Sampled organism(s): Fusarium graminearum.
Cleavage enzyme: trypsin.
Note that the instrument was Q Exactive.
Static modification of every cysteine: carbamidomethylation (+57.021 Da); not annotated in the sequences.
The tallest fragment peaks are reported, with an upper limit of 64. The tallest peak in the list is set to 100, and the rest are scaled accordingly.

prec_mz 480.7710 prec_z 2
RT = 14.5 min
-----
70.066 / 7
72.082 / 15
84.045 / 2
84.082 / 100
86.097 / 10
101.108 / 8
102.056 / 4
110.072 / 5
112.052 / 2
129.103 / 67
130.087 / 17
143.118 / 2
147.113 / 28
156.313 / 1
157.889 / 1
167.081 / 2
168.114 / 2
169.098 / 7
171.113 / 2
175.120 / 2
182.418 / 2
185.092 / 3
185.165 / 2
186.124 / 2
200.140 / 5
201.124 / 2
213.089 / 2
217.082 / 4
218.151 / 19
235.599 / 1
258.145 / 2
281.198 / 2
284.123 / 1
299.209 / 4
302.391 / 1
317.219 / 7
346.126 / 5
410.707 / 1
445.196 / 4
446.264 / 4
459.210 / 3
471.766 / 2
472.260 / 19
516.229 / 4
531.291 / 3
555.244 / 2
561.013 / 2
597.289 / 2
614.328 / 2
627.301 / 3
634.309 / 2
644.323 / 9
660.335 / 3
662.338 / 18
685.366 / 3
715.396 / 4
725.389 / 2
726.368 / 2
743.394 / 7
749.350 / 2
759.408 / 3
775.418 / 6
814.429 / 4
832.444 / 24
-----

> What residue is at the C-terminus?
It is lysine (K).

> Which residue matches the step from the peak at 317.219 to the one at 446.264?
Peak-to-peak difference 129.045; matches glutamate (E), residue mass 129.043.

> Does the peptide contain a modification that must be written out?
None to report.

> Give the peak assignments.
72.082: Imm-V
84.045: Imm-E-H2O
84.082: Imm-K-NH3
86.097: Imm-L/I
101.108: a1+
102.056: Imm-E
129.103: y1-H2O+
130.087: y1-NH3+
143.118: int(GI-CO)
147.113: y1+
168.114: b2-H2O+
169.098: b2-NH3+
171.113: int(GI)
186.124: b2+
200.140: y2-H2O+
201.124: y2-NH3+
217.082: int(SE)
218.151: y2+
258.145: b5++
281.198: b3-H2O+
299.209: b3+
317.219: y3+
346.126: int(SEE)
445.196: int(SEEV)
446.264: y4+
459.210: int(ISEE)
471.766: parent-H2O++
472.260: parent-NH3++
627.301: b6-NH3+
644.323: b6+
662.338: y6+
715.396: a7+
725.389: b7-H2O+
726.368: b7-NH3+
743.394: b7+
775.418: y7+
814.429: b8+
832.444: y8+

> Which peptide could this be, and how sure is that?
KGISEEVAK - almost certain, 99%

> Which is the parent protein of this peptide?
Large ribosomal subunit protein eL24-related N-terminal domain-containing protein (FUG_LOCUS55276, A0A2H3G692, Gibberella zeae), residues 61 to 69.

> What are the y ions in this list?
y1, y2, y3, y4, y6, y7 and y8.